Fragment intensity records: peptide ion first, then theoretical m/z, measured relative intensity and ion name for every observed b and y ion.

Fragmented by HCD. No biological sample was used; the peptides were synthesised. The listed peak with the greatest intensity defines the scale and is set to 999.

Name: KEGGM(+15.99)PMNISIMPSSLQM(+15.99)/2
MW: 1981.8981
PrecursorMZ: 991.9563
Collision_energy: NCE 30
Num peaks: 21
166.053 257 y1
294.112 497 y2
407.196 149 y3
494.228 113 y4
519.223 144 b5
531.241 20 b10^2+
581.260 47 y5
587.783 39 b11^2+
653.304 48 b12^2+
678.313 999 y6
745.346 48 b14^2+
747.316 67 b7
809.353 307 y7
861.359 74 b8
922.437 24 y8
974.443 278 b9
1009.469 49 y9
1061.475 78 b10
1122.553 19 y10
1174.559 232 b11
1305.600 375 b12

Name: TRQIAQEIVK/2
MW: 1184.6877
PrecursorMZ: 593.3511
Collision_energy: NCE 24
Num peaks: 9
147.113 654 y1
246.181 572 y2
359.265 133 y3
414.222 369 b7^2+
470.764 362 b8^2+
488.308 142 y4
827.437 714 b7
940.521 999 b8
1039.589 800 b9

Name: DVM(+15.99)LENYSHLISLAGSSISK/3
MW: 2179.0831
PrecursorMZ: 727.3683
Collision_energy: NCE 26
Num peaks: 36
147.113 44 y1
215.103 299 b2
234.145 80 y2
347.229 14 y3
362.138 698 b3
381.721 17 y8^2+
425.237 11 y9^2+
434.261 17 y4
475.222 131 b4
521.293 42 y5
553.235 124 b9^2+
578.314 497 y6
604.265 82 b5
606.851 61 y12^2+
609.777 86 b10^2+
649.352 482 y7
666.319 43 b11^2+
709.835 99 b12^2+
731.899 97 y14^2+
762.436 145 y8
766.377 13 b13^2+
788.920 386 y15^2+
801.895 44 b14^2+
830.406 34 b15^2+
849.468 756 y9
853.441 707 y16^2+
881.371 19 b7
909.983 999 y17^2+
962.552 175 y10
983.501 859 y18^2+
1075.636 55 y11
1105.462 43 b9
1218.546 133 b10
1299.727 18 y13
1331.630 38 b11
1418.662 19 b12

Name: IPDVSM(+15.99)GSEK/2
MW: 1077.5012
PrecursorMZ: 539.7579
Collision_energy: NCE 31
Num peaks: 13
147.113 38 y1
211.144 31 b2
276.155 9 y2
326.171 25 b3
363.187 9 y3
377.176 3 y7^2+
420.209 23 y4
483.216 999 y9^2+
567.244 23 y5
654.276 129 y6
753.345 114 y7
868.372 242 y8
965.424 193 y9

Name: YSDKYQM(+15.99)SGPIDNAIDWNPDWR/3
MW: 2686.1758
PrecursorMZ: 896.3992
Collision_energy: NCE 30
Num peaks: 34
175.119 102 y1
251.103 58 b2
287.143 20 y4^2+
344.164 25 y5^2+
361.198 899 y2
366.130 41 b3
476.225 67 y3
494.225 100 b4
538.721 49 b9^2+
551.259 26 y8^2+
573.278 565 y4
587.248 56 b10^2+
643.790 41 b11^2+
643.799 41 y10^2+
657.288 103 b5
687.321 391 y5
701.303 60 b12^2+
701.313 60 y11^2+
758.325 64 b13^2+
785.346 222 b6
793.843 267 b14^2+
806.381 29 y13^2+
873.400 586 y6
932.382 98 b7
988.427 999 y7
1019.414 50 b8
1076.435 180 b9
1101.511 533 y8
1172.548 163 y9
1286.572 175 b11
1286.591 175 y10
1401.599 168 b12
1401.618 168 y11
1586.679 29 b14

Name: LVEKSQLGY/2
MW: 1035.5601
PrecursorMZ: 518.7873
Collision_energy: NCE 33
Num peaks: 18
182.081 762 y1
213.160 435 b2
239.103 610 y2
342.202 47 b3
343.198 18 b6^2+
348.190 83 y6^2+
352.187 119 y3
428.250 41 b8^2+
470.297 36 b4
480.245 36 y4
557.329 25 b5
567.277 45 y5
685.388 330 b6
695.372 225 y6
798.472 120 b7
824.415 999 y7
855.493 90 b8
923.483 272 y8

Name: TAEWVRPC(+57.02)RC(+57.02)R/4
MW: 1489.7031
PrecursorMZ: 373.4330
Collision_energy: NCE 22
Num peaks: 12
173.092 64 b2
175.119 11 y1
302.150 4 y6^3+
335.173 12 y7^3+
374.671 10 y5^2+
397.199 97 y8^3+
440.213 732 y9^3+
463.892 999 y10^3+
502.255 24 y7^2+
587.282 12 b5
595.295 27 y8^2+
659.816 4 y9^2+

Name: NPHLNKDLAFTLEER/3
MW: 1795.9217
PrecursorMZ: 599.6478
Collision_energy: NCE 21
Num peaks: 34
175.119 73 y1
212.103 167 b2
304.162 304 y2
324.172 59 y5^2+
349.162 85 b3
352.696 13 b6^2+
397.706 274 y6^2+
410.209 117 b7^2+
433.204 294 y3
462.246 55 b4
466.751 368 b8^2+
489.766 14 y8^2+
502.270 813 b9^2+
546.288 514 y4
547.280 119 y9^2+
575.804 617 b10^2+
611.327 27 y10^2+
626.328 392 b11^2+
647.336 959 y5
668.349 178 y11^2+
682.870 174 b12^2+
704.384 51 b6
724.891 286 y12^2+
747.391 149 b13^2+
793.420 585 y13^2+
794.404 999 y6
811.912 35 b14^2+
819.411 51 b7
865.441 375 y7
932.495 37 b8
978.525 63 y8
1003.532 105 b9
1093.552 38 y9
1150.600 10 b10